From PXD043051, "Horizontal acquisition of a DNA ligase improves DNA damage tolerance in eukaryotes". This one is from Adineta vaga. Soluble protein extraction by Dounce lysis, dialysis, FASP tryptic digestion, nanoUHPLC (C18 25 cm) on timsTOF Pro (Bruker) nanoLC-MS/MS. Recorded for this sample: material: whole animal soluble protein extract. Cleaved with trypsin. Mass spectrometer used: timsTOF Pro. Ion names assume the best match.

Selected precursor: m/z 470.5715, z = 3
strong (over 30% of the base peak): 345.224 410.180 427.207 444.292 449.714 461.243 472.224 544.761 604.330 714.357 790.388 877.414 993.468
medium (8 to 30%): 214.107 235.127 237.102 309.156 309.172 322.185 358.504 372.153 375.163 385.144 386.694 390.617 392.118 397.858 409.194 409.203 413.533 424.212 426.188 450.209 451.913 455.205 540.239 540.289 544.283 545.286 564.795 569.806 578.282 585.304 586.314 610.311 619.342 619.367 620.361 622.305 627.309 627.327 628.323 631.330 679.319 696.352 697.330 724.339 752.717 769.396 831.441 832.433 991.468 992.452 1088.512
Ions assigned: 214.107 y3++ | 322.185 b3 | 409.194 y3-H2O | 410.180 y3-NH3 | 427.207 y3 | 540.289 y4 | 544.761 y9++ | 627.327 y5 | 679.319 b6-NH3 | 696.352 b6 | 697.330 y6-NH3 | 714.357 y6 | 877.414 y7 | 991.468 y8 | 1088.512 y9
Putative IDs:
  AIHPNYSSLHDR 99%
Mods: none
Molecular formula: C61H92N20O19
Calculated mass: 1408.6848 Da
Explained intensity: 31%
Bond coverage: 7 of 11
Observed mass: 1408.693 Da
Peptide ends: one end was not made by the enzyme